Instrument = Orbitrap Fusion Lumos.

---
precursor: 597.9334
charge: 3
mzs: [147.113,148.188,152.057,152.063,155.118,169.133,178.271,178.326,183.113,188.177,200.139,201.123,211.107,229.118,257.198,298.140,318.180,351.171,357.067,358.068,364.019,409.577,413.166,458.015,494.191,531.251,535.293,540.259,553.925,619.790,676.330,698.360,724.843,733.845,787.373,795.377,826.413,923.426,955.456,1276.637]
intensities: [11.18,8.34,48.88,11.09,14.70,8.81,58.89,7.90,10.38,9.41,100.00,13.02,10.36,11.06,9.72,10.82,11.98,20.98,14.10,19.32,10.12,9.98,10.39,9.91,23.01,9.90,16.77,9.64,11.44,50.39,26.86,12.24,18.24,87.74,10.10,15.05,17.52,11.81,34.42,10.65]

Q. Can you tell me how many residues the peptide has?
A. 14 residues.

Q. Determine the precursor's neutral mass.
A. Neutral mass = 3 × (m/z − 1.00728) = 1790.778 Da.

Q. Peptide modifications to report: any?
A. Yes, it bears phosphorylation on S5.

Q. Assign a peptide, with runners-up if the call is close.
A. NIDLS(+79.97)DVEQYMEKK
ID confidence: 0.99

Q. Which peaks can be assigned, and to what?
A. 147.113 y1+, 200.139 a2+, 201.123 int ID-CO, 211.107 b2-NH3+, 229.118 int ID, 257.198 y2-H2O+, 535.293 y4+, 619.790 y10-H3PO4++, 676.330 y11-H3PO4++, 698.360 y5+, 733.845 y12-H3PO4++, 826.413 y6+, 955.456 y7+

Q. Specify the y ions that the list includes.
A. y1, y4, y5, y6 and y7.

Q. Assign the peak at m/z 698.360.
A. The signal at m/z 698.360 is annotated y5+: the last 5 residues (YMEKK), charge 1+.

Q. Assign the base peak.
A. You are looking at a2+ at m/z 200.139, which corresponds to the first 2 residues (NI), charge 1+, minus CO.

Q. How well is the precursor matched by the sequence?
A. Taking 597.9339 as the calculated m/z, the error equals -0.8 ppm.